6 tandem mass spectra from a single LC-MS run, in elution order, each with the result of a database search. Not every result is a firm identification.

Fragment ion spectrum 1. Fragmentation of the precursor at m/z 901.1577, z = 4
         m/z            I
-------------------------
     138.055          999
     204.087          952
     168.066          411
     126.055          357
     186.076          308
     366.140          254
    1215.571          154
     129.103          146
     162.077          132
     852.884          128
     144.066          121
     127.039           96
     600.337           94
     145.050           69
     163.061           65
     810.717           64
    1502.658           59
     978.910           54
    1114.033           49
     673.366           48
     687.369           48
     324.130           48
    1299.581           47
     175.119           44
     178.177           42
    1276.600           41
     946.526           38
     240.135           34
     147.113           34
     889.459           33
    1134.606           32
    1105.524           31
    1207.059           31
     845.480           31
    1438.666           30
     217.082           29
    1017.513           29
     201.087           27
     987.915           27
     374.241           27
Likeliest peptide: EQ(deam)HQHSDLDSNQTHSAGTMTSSSSTTNIDDLKK
How sure: 0.15
Lower-ranked matches: EQHQHSDLDSNQ(deam)THSAGTMTSSSSTTNIDDLKK - 0.15; EQHQ(deam)HSDLDSNQTHSAGTMTSSSSTTNIDDLKK - 0.15; EQHQHSDLDSN(deam)QTHSAGTMTSSSSTTNIDDLKK - 0.10; other - 0.45
These differ only in where the modification sits.
Neutral mass: 3600.602 Da
Explained peaks (best match): y_1-H2O at 129.103 | y_1 at 147.113 | b_6-NH3 2+ at 366.140 | y_5-H2O at 600.337 | y_7 at 845.480 | y_8 at 946.526 | b_18-H2O 2+ at 978.910 | b_18 2+ at 987.915 | y_10 at 1134.606

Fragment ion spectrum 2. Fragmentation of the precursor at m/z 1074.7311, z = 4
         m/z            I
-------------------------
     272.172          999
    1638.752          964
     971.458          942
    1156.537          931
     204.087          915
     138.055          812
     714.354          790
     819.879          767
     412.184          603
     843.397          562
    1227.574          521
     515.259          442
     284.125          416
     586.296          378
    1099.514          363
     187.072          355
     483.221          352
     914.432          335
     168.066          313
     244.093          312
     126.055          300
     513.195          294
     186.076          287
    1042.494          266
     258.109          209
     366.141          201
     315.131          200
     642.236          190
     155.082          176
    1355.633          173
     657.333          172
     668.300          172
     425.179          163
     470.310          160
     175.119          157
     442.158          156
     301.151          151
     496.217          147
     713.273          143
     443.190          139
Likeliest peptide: unknown
Neutral mass: 4294.895 Da

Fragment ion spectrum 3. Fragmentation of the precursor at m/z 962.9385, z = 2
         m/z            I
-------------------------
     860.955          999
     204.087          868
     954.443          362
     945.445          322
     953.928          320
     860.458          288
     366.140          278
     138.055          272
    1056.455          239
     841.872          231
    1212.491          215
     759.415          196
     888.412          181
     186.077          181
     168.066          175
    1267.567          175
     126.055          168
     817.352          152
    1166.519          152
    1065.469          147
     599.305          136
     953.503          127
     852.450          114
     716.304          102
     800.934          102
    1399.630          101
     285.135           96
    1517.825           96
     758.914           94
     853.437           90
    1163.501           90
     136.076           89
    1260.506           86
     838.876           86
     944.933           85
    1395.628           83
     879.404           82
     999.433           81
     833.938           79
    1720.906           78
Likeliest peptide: TEKEEDKSDTSSSQ(deam)QPK
How sure: 0.25
Lower-ranked matches: TEKEEDKSDTSSSQQ(deam)PK - 0.10; other - 0.65
These differ only in where the modification sits.
Neutral mass: 1923.862 Da
Explained peaks (best match): y_15-H2O 2+ at 838.876 | prec-H2O 2+ at 953.928 | y_10 at 1065.469 | b_10 at 1163.501

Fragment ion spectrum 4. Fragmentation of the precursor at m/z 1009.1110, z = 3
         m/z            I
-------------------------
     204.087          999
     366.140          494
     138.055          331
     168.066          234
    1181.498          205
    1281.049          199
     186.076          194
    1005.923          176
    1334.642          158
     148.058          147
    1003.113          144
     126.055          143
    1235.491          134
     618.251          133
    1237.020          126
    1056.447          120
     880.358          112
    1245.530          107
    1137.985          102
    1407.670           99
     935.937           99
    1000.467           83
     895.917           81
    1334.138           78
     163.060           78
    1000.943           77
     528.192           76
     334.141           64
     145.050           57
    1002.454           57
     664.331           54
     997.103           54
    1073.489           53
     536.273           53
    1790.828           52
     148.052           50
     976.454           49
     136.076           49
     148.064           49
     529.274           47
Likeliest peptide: YSTLAQSYTPDHPSELPEEPSS(ph)PQER
How sure: 0.70
Lower-ranked matches: YSTLAQSYTPDHPSELPEEPS(ph)SPQER - 0.15
These differ only in where the modification sits.
Neutral mass: 3024.311 Da
Explained peaks (best match): immonium Y at 136.076 | b_3-H2O at 334.141 | y_4 at 529.274 | b_5 at 536.273 | y_10 2+ at 618.251 | b_6 at 664.331 | y_7 at 880.358 | b_16 2+ at 895.917 | b_17-NH3 2+ at 935.937 | prec-H3PO4 3+ at 976.454 | prec-H2O 3+ at 1003.113 | y_17 2+ at 1005.923 | y_18 2+ at 1056.447 | b_19 2+ at 1073.489 | y_19 2+ at 1137.985 | y_20 2+ at 1181.498 | y_10 at 1235.491 | y_21-NH3 2+ at 1237.020 | y_21 2+ at 1245.530 | y_22 2+ at 1281.049 | b_16 at 1790.828

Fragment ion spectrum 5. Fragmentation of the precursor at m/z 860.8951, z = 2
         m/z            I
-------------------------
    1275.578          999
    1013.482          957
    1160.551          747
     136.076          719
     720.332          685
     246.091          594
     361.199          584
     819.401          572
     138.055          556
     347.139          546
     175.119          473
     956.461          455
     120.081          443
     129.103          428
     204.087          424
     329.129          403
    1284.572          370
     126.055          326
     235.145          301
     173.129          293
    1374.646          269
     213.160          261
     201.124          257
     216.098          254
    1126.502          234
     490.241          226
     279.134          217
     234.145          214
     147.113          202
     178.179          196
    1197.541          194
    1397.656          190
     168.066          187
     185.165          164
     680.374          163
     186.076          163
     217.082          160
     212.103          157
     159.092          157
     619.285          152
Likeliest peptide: MNTVDFGHVTEEWR
How sure: 0.99
Modified residues: none; Bond coverage: 12 of 13; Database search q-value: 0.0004; Neutral mass: 1719.776 Da
Explained peaks: immonium F at 120.081 | immonium W at 159.092 | internal TV-CO at 173.129 | y_1 at 175.119 | internal TV at 201.124 | internal NT at 216.098 | b_2 at 246.091 | b_3-H2O at 329.129 | b_3 at 347.139 | y_2 at 361.199 | y_3 at 490.241 | y_4 at 619.285 | y_5 at 720.332 | y_6 at 819.401 | y_7 at 956.461 | y_8 at 1013.482 | y_9 at 1160.551 | y_10 at 1275.578 | y_11 at 1374.646

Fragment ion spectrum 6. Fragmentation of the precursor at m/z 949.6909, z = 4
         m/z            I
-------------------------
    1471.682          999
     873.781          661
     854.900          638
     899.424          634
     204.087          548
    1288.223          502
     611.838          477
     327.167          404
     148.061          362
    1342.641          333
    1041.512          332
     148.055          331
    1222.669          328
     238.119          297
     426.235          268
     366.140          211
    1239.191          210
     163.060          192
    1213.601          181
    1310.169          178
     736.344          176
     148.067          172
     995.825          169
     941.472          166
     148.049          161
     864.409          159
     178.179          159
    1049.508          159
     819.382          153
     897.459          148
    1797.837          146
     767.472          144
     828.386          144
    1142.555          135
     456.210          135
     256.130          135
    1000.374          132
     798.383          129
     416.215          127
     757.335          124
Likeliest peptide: LGLGIDEDEVTAEEPSAAVPDEIPPLEGDEDASRME
How sure: 0.60
Lower-ranked matches: other - 0.40
Neutral mass: 3794.734 Da
Explained peaks: y_1 at 148.061 | internal PSA-H2O at 238.119 | internal PSA at 256.130 | internal PSAA at 327.167 | internal PSAAV at 426.235 | b_10 at 1041.512 | b_11 at 1142.555 | b_12 at 1213.601 | b_13 at 1342.641 | b_14 at 1471.682 | b_18 at 1797.837

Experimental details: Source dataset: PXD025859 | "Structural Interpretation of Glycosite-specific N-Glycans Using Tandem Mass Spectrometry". Protease: trypsin. Instrument: Orbitrap Fusion Lumos (fragmentation by HCD).